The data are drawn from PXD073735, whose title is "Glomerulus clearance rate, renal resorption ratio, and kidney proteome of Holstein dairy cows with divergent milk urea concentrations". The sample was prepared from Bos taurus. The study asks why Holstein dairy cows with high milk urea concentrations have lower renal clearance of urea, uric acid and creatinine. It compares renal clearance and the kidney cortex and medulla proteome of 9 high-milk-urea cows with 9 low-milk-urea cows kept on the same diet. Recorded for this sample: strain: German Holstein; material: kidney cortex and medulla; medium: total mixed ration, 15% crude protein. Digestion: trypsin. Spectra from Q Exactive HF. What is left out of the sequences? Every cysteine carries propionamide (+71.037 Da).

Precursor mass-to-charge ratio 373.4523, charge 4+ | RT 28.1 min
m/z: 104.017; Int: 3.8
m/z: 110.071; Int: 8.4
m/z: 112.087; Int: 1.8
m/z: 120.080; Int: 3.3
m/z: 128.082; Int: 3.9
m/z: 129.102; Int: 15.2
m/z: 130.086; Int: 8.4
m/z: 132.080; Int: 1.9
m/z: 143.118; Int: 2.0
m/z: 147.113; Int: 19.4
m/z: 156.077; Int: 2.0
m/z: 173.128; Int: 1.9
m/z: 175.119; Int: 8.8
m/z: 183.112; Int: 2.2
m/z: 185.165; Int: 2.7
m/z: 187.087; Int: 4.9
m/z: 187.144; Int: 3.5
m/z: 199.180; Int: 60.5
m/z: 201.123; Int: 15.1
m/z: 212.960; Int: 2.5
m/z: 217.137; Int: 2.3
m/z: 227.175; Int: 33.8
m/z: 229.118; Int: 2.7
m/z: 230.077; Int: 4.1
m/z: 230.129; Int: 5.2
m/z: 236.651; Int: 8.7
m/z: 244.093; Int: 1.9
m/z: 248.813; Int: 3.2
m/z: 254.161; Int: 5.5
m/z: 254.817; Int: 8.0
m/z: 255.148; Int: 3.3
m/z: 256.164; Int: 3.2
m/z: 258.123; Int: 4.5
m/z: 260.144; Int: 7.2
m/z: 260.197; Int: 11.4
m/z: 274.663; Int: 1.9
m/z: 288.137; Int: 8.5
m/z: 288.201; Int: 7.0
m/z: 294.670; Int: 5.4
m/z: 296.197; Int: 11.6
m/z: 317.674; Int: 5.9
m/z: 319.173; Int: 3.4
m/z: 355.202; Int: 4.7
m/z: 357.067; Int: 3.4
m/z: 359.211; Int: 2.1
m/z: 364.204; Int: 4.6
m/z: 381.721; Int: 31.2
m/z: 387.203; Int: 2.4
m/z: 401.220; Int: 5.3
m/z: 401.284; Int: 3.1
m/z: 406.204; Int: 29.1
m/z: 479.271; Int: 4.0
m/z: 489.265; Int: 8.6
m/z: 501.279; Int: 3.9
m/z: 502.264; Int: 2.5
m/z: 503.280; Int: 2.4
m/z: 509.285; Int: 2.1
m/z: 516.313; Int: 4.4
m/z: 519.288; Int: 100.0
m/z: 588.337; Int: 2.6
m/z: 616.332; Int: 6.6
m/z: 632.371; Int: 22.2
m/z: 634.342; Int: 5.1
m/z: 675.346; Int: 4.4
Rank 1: ICLVNDPRPQHK
Confidence: 0.90
Next best: nothing close
Modified residues: only the fixed ones
Calculated mass: 1489.7824 Da
Precursor mass error: -1.5 ppm
Bonds covered: 5 of 11
Source protein: Bleomycin hydrolase (BLMH, A0AAA9S1Z8)
Residues: 281-292
Residues the ladder does not order: I1-C2, V4-D6, P7-R8, P9-H11
Peak assignments: 110.071 -> imm(H), 112.087 -> imm(R-NH3), 129.102 -> y1-H2O, 130.086 -> y1-NH3, 147.113 -> y1, 254.817 -> y6^3+, 255.148 -> y4^2+, 260.144 -> a2, 288.137 -> b2, 381.721 -> y6^2+, 401.220 -> b3, 509.285 -> y4
Apparently also in the isolation window: ILLSSGR, 2+, precursor 373.23. Ions: 175.119 -> y1, 227.175 -> b2, 319.173 -> y3, 406.204 -> y4, 519.288 -> y5, 632.371 -> y6